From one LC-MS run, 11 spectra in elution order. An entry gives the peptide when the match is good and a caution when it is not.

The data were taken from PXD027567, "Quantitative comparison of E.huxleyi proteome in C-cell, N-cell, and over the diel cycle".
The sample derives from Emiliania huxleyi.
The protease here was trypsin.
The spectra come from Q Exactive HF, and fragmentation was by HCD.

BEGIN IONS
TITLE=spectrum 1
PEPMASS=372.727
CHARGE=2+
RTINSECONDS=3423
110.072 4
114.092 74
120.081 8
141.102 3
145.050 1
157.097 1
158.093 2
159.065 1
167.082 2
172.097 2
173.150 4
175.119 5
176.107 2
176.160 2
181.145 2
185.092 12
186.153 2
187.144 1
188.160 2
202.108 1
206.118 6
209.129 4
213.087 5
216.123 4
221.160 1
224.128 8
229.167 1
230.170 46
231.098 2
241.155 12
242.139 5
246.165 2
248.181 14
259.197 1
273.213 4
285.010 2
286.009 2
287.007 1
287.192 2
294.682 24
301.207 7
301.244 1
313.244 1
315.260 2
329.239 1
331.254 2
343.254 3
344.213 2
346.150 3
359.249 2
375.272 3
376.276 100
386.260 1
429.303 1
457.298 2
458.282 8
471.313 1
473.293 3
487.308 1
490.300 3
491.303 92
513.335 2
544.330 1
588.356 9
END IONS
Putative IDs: no confident match

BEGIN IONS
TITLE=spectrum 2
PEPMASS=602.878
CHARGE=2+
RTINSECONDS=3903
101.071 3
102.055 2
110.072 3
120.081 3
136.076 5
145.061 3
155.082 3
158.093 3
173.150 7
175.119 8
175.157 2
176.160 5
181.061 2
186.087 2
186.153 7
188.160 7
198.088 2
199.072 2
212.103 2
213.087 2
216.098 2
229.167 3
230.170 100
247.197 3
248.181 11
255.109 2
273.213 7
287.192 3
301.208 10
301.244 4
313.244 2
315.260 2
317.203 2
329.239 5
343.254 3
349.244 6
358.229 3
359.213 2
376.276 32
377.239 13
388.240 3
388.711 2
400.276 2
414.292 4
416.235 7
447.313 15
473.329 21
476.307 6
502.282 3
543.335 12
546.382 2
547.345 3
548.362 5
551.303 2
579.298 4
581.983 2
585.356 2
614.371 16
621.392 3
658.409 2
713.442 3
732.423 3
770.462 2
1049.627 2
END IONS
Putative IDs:
1. [TMT6plex]-FVAGQPK[TMT6plex] (prob. 40%)
Ions assigned: [(230.170, "tag ion"), (376.276, "y1"), (473.329, "y2"), (377.239, "b1"), (349.244, "a1"), (476.307, "b2"), (547.345, "b3"), (120.081, "imm. F"), (101.071, "imm. Q"), (732.423, "b5"), (658.409, "y4")]

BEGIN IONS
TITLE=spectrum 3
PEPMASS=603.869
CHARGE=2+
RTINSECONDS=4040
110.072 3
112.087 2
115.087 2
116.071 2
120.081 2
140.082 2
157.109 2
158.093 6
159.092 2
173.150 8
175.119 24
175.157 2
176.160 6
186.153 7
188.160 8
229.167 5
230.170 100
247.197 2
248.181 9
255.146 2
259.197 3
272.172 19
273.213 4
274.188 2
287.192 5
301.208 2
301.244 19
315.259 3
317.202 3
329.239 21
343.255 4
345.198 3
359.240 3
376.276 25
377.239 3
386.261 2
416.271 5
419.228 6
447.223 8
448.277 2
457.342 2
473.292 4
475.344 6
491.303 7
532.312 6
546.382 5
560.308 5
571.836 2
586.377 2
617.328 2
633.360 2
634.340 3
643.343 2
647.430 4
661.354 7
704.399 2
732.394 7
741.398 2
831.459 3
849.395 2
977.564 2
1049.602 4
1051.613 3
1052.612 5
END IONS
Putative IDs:
1. [TMT6plex]-GC[Carbamidomethyl]LTAVK[TMT6plex] (prob. 90%)
Monoisotopic mass: 1205.7208 Da
Ions assigned: [(230.170, "tag ion"), (376.276, "y1"), (447.223, "b2"), (661.354, "b4"), (732.394, "b5"), (419.228, "a2"), (475.344, "y2"), (532.312, "a3"), (287.192, "b1"), (560.308, "b3"), (546.382, "y3"), (647.430, "y4"), (831.459, "b6"), (259.197, "a1"), (633.360, "a4"), (643.343, "b4-H2O"), (704.399, "a5")]

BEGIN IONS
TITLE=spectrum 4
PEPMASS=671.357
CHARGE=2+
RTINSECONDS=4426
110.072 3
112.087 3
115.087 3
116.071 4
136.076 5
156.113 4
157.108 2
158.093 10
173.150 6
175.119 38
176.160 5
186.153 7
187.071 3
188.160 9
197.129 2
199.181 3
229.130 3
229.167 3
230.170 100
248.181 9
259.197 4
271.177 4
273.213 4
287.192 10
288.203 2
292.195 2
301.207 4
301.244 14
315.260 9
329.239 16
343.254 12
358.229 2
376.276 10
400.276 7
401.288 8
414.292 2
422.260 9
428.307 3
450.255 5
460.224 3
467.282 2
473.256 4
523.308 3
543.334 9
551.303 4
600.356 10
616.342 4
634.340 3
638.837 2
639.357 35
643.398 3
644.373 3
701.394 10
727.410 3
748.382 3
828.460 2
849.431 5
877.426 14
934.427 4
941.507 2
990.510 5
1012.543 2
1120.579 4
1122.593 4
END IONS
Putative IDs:
1. [TMT6plex]-GYTM[Oxidation]GGELLR (prob. 95%)
Monoisotopic mass: 1340.6961 Da
Ions assigned: [(230.170, "tag ion"), (175.119, "y1"), (639.357, "p-CH4SO++"), (877.426, "b7-CH4SO"), (158.093, "y1-NH3"), (287.192, "b1"), (422.260, "a2"), (401.288, "y3"), (450.255, "b2"), (990.510, "b8-CH4SO"), (136.076, "imm. Y"), (271.177, "y2-NH3"), (551.303, "b3"), (259.197, "a1"), (748.382, "b6-CH4SO"), (644.373, "y6"), (112.087, "imm. R-NH3"), (523.308, "a3"), (634.340, "b4-CH4SO"), (727.410, "y7-CH4SO"), (288.203, "y2"), (157.108, "y1-H2O"), (828.460, "y8-CH4SO")]

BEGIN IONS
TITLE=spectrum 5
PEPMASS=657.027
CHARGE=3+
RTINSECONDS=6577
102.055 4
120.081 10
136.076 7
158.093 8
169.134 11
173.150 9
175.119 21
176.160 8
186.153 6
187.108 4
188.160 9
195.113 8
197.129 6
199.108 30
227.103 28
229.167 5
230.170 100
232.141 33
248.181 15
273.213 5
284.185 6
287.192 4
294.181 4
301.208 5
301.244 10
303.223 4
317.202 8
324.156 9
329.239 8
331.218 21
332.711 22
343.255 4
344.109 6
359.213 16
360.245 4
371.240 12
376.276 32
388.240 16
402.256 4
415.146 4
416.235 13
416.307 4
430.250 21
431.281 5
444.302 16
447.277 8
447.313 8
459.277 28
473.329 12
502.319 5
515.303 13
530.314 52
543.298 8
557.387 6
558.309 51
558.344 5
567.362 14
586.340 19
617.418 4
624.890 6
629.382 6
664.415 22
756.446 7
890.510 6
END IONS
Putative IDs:
1. [TMT6plex]-SAAAPPEPEPEPPVPVR (prob. 95%)
Monoisotopic mass: 1968.0519 Da
Ions assigned: [(230.170, "tag ion"), (530.314, "b4"), (459.277, "b3"), (664.415, "y6"), (332.711, "y6++"), (175.119, "y1"), (388.240, "b2"), (567.362, "y5"), (371.240, "y3"), (324.156, "internal PPE"), (158.093, "y1-NH3"), (317.202, "b1"), (890.510, "y8"), (284.185, "y5++"), (431.281, "a3"), (502.319, "a4"), (294.181, "internal PPV"), (102.055, "imm. E"), (360.245, "a2")]

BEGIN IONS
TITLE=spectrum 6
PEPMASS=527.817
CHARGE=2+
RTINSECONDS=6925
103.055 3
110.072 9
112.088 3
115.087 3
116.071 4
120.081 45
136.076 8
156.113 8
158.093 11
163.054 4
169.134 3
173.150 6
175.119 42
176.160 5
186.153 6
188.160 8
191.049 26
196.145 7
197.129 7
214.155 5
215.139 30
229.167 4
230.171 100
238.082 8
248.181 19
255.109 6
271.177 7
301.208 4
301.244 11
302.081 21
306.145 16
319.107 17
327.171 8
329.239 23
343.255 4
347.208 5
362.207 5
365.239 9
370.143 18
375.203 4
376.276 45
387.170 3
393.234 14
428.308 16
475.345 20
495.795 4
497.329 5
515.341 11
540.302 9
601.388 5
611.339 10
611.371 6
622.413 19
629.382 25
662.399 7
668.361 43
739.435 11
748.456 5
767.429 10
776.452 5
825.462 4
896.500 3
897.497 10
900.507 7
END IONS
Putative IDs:
1. [TMT6plex]-YFAGVIR (prob. 75%)
Ions assigned: [(230.171, "tag ion"), (120.081, "imm. F"), (668.361, "b4"), (175.119, "y1"), (393.234, "b1"), (158.093, "y1-NH3"), (739.435, "a5"), (611.339, "b3"), (767.429, "b5"), (540.302, "b2"), (365.239, "a1"), (136.076, "imm. Y"), (271.177, "y2-NH3"), (662.399, "y6"), (375.203, "internal FAGV"), (112.088, "imm. R-NH3")]

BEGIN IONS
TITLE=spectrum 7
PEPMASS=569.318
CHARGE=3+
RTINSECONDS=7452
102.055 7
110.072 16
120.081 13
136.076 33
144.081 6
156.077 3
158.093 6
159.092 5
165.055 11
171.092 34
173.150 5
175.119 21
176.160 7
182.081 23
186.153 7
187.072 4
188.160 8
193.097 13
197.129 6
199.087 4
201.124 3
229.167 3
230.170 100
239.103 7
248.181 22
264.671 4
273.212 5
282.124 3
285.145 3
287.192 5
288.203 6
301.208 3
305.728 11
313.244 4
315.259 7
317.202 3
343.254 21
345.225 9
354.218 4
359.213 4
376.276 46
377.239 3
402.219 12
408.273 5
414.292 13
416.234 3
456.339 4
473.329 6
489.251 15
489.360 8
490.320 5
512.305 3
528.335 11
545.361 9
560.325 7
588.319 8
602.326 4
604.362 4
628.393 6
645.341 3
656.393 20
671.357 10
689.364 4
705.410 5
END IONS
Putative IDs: unknown

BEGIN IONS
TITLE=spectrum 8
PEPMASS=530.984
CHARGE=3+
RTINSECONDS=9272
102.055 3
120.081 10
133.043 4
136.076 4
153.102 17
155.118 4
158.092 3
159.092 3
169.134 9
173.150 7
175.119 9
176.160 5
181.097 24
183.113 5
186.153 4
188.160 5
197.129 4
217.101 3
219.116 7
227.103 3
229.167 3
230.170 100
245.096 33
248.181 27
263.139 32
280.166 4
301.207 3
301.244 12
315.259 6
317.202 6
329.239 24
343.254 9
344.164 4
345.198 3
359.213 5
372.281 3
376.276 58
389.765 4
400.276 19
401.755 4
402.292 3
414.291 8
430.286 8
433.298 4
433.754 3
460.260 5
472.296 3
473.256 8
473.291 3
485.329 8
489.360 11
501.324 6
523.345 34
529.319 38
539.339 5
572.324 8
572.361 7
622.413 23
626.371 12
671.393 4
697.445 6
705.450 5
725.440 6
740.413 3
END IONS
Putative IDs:
1. [TMT6plex]-VAEPVPM[Oxidation]VFK[TMT6plex] (prob. 98%)
Monoisotopic mass: 1589.9257 Da
Ions assigned: [(230.170, "tag ion"), (376.276, "y1"), (529.319, "b3"), (523.345, "y2"), (329.239, "b1"), (622.413, "y3"), (400.276, "b2"), (301.244, "a1"), (626.371, "b4"), (120.081, "imm. F"), (501.324, "a3"), (697.445, "a5"), (725.440, "b5"), (705.450, "y4-CH4SO"), (401.755, "y5-CH4SO++"), (344.164, "internal VPM[Oxidation]"), (102.055, "imm. E"), (372.281, "a2"), (433.754, "y5++")]

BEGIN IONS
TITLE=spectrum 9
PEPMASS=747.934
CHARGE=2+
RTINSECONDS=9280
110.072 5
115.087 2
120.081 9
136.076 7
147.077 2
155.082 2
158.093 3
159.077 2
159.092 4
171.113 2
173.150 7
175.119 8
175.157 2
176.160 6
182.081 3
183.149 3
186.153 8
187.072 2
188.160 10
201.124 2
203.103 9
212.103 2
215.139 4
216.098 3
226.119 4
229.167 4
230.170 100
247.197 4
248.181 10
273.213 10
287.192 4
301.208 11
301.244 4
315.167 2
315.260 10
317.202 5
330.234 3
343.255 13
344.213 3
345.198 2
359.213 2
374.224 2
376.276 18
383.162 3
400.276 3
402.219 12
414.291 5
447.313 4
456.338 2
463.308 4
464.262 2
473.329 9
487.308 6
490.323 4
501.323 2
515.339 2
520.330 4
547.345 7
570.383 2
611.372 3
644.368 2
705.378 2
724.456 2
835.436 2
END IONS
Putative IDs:
1. [TMT6plex]-LFGLGEEGSK[TMT6plex] (prob. 90%)
Monoisotopic mass: 1493.8495 Da
Ions assigned: [(230.170, "tag ion"), (376.276, "y1"), (343.255, "b1"), (315.260, "a1"), (120.081, "imm. F"), (547.345, "b3"), (520.330, "y3"), (463.308, "y2"), (490.323, "b2"), (835.436, "y6")]

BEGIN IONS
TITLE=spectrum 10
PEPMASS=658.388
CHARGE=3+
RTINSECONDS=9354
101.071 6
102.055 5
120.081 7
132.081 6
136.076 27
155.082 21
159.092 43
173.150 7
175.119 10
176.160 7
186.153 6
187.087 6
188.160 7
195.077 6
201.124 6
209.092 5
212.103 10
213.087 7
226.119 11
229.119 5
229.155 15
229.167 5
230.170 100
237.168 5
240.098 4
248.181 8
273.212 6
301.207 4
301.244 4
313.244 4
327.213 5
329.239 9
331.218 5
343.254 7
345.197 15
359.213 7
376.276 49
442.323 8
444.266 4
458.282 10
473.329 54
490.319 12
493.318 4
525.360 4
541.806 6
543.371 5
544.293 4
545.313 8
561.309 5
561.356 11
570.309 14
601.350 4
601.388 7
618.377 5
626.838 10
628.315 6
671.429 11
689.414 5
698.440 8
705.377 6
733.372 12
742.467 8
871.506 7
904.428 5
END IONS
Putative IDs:
1. [TMT6plex]-VLTQAEQTLAAQNK[TMT6plex] (prob. 99%)
Monoisotopic mass: 1972.1359 Da
Ions assigned: [(230.170, "tag ion"), (376.276, "y1"), (490.319, "y2"), (671.429, "b4"), (329.239, "b1"), (442.323, "b2"), (742.467, "b5"), (871.506, "b6"), (101.071, "imm. Q"), (618.377, "y3"), (543.371, "b3"), (689.414, "y4"), (102.055, "imm. E"), (601.350, "y3-NH3"), (525.360, "b3-H2O"), (301.244, "a1")]

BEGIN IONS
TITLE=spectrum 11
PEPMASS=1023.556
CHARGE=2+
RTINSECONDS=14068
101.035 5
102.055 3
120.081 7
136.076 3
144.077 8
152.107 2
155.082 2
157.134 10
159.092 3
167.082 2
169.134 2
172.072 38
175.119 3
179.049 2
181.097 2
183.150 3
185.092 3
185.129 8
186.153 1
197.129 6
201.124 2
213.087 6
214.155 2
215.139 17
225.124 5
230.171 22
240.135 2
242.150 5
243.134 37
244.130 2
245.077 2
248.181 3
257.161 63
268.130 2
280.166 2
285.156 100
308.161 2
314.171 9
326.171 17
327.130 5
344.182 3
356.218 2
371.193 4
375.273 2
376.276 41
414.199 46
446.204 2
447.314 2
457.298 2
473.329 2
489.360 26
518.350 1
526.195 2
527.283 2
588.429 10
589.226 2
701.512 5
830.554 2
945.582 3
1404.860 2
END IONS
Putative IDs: unassigned